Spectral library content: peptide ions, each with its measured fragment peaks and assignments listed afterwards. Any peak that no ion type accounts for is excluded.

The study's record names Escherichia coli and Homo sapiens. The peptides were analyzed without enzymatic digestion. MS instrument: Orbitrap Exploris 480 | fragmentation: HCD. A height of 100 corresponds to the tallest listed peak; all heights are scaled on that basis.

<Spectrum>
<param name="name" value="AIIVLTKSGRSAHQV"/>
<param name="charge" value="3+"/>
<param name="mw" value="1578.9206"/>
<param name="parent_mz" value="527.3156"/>
<x>110.071 157.134 185.129 185.164 213.160 228.134 229.118 230.150 246.148 298.213 465.943 485.269 535.790 583.330 592.331 633.358 641.866 689.897 698.407 841.429 969.525 1070.572 1183.655</x>
<abundance>40 100 51 38 28 17 12 10 8 22 7 11 27 18 67 12 56 14 58 32 14 20 9</abundance>
<assignment>"immonium H" "a2" "b2" "int IV-CO" "int IV" "y2-H2O" "y2-NH3" "int TK" "y2" "b3" "y13+++" "y9++" "y10++" "y11-H2O++" "y11++" "y12-NH3++" "y12++" "y13-NH3++" "y13++" "y8" "y9" "y10" "y11"</assignment>
</Spectrum>
Estimated confidence: firm, 99%

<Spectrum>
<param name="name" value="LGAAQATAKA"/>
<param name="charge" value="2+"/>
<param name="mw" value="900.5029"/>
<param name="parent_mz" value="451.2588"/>
<x>143.118 171.113 200.103 200.139 201.125 218.151 242.151 289.188 390.239 461.273 572.306 589.331 660.368 731.405 788.428</x>
<abundance>21 66 13 14 9 17 30 11 15 25 18 20 34 29 100</abundance>
<assignment>"a2" "b2" "int GAA" "y2-H2O" "y2-NH3" "y2" "b3" "y3" "y4" "y5" "y6-NH3" "y6" "y7" "y8" "y9"</assignment>
</Spectrum>
Estimated confidence: firm, 99%

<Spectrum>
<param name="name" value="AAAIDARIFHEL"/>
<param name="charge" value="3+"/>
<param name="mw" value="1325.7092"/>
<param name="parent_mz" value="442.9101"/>
<x>110.071 115.087 120.081 132.102 143.081 157.133 185.128 214.118 243.134 267.109 398.202 434.245 488.299 491.757 500.764 557.306 583.819 592.824 628.343 885.494 983.492 1000.521 1113.611</x>
<abundance>70 100 32 11 61 41 9 9 37 9 16 5 7 10 21 20 8 44 16 11 5 39 4</abundance>
<assignment>"immonium H" "a2" "immonium F" "y1" "b2" "int AI-CO" "int AI" "b3" "y2-H2O" "int HE" "y3" "y7-H2O++" "int ARIF" "y8-H2O++" "y8++" "y9++" "y10-H2O++" "y10++" "y11++" "y7" "y8-NH3" "y8" "y9"</assignment>
</Spectrum>
Estimated confidence: firm, 99%

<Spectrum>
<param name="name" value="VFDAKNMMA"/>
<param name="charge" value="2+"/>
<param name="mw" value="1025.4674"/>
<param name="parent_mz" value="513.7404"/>
<x>120.081 219.150 221.096 247.144 315.166 362.172 377.132 429.210 445.223 594.274 657.337 665.310 675.350 763.309 780.337 806.385 927.404</x>
<abundance>100 81 9 16 8 8 5 11 4 9 4 12 15 6 30 22 13</abundance>
<assignment>"immonium F" "a2" "y2" "b2" "int DAK" "b3" "int NMM" "int DAKN" "int AKNM" "y5" "b6-H2O" "y6" "b6" "y7-NH3" "y7" "b7" "y8"</assignment>
</Spectrum>
Estimated confidence: firm, 99%